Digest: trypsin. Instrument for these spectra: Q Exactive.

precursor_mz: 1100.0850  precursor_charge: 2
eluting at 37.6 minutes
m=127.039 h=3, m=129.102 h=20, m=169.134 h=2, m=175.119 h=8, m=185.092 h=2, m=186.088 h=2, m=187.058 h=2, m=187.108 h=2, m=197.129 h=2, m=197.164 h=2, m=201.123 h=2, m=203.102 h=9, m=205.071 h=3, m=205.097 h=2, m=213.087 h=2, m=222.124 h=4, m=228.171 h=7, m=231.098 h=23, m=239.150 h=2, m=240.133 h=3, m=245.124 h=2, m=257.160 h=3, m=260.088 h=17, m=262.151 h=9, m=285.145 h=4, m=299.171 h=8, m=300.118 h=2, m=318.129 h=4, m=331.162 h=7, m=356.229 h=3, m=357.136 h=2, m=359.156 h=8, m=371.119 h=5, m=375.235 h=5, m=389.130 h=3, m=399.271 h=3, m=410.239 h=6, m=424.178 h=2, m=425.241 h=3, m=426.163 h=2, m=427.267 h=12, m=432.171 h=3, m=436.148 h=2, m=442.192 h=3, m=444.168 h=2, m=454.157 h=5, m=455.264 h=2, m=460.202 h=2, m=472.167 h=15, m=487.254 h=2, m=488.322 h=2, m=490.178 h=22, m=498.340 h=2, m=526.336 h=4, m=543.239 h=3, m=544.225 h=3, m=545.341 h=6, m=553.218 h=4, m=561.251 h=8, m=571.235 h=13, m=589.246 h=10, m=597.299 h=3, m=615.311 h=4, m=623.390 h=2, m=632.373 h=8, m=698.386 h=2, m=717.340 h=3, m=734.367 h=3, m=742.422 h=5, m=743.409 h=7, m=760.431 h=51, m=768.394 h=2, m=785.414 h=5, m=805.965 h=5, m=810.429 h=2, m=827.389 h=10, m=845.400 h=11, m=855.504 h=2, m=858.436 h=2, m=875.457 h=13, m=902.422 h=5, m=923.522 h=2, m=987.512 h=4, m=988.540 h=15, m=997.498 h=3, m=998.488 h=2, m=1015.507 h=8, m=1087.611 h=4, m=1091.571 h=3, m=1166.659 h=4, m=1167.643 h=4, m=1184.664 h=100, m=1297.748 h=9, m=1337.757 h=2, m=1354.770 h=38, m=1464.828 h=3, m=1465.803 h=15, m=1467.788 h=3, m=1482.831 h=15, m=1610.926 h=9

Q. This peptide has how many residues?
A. Peptide length = 21 residues.

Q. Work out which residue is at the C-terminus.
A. Residue: arginine (R).

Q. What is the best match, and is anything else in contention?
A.
1. TESGDVKQGLPVLDQSGLISR (prob. 99%)

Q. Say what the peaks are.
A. 169.134 int PV-CO; 175.119 y1+; 186.088 int QG; 197.129 int PV; 201.123 int IS; 203.102 a2+; 213.087 b2-H2O+; 228.171 int VK; 231.098 b2+; 245.124 y2-NH3+; 257.160 int KQ; 260.088 int SGD; 262.151 y2+; 299.171 int QGL; 300.118 b3-H2O+; 318.129 b3+; 356.229 int VKQ; 359.156 int SGDV; 375.235 y3+; 389.130 int ESGD; 425.241 int PVLD; 427.267 int KQGL; 472.167 b5-H2O+; 488.322 y4+; 490.178 b5+; 545.341 y5+; 561.251 a6+; 571.235 b6-H2O+; 589.246 b6+; 632.373 y6+; 717.340 b7+; 742.422 y7-H2O+; 743.409 y7-NH3+; 760.431 y7+; 805.965 y15++; 827.389 b8-H2O+; 845.400 b8+; 855.504 y16++; 858.436 y8-NH3+; 875.457 y8+; 902.422 b9+; 987.512 a10+; 988.540 y9+; 997.498 b10-H2O+; 998.488 b10-NH3+; 1015.507 b10+; 1087.611 y10+; 1091.571 p-NH3++; 1166.659 y11-H2O+; 1167.643 y11-NH3+; 1184.664 y11+; 1297.748 y12+; 1354.770 y13+; 1464.828 y14-H2O+; 1465.803 y14-NH3+; 1482.831 y14+; 1610.926 y15+

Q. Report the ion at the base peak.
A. For m/z 1184.664, the assignment is y11+: the last 11 residues (PVLDQSGLISR), charge 1+.

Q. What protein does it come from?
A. Translation initiation factor 5A-like N-terminal domain-containing protein (AA0117_g4988, A0A4Q4NIL3, Alternaria alternata), residues 605 to 625; it is shared, with other genes numbering 1.

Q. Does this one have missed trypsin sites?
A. The number of missed sites is 1: after K7.

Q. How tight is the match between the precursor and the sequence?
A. The calculated value is m/z 1100.0844, and the resulting error is +0.5 ppm.